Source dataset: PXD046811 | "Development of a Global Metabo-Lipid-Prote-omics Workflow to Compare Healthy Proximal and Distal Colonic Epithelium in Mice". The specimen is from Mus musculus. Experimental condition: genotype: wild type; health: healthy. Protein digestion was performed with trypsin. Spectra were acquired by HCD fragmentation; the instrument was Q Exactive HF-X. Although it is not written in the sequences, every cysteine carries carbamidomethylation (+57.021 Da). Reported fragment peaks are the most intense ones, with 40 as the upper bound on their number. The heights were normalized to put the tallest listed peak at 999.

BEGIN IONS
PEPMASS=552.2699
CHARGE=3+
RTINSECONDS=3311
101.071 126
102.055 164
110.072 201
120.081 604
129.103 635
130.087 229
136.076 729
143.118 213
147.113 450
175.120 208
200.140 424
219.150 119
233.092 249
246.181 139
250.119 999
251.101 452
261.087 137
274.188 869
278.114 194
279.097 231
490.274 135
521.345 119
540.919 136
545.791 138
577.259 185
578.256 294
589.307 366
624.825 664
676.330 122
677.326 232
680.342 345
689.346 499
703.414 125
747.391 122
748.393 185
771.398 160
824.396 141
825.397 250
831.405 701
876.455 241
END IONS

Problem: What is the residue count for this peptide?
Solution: It contains 14 residues.

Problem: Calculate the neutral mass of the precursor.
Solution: Taking the proton mass 1.00728 off the m/z and then multiplying by 3 gives 1653.788 Da.

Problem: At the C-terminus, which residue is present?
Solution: Lysine, i.e. K.

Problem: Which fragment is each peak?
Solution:
147.113 y(1) +K
246.181 y(2) +V
521.345 y(4) +KF
545.791 y(9)^2
589.307 y(10)^2 +S
624.825 y(11)^2 +A
689.346 y(12)^2 +E
278.114 b(2) +NY
129.103 y(1)-H2O
130.087 y(1)-NH3
680.342 y(12)-H2O^2
261.087 b(2)-NH3
250.119 a(2)
102.055 imm(E)
110.072 imm(H)
120.081 imm(F)
136.076 imm(Y)

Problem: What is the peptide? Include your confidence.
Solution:
* NYEASMSHVDKFVK: firm, 99%

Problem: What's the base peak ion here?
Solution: Ion a(2) is the peak at m/z 250.119: the first 2 residues (NY), charge 1+, minus CO.

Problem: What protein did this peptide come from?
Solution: Inositol polyphosphate-5-phosphatase A (Inpp5a, Q7TNC9), residues 60 to 73.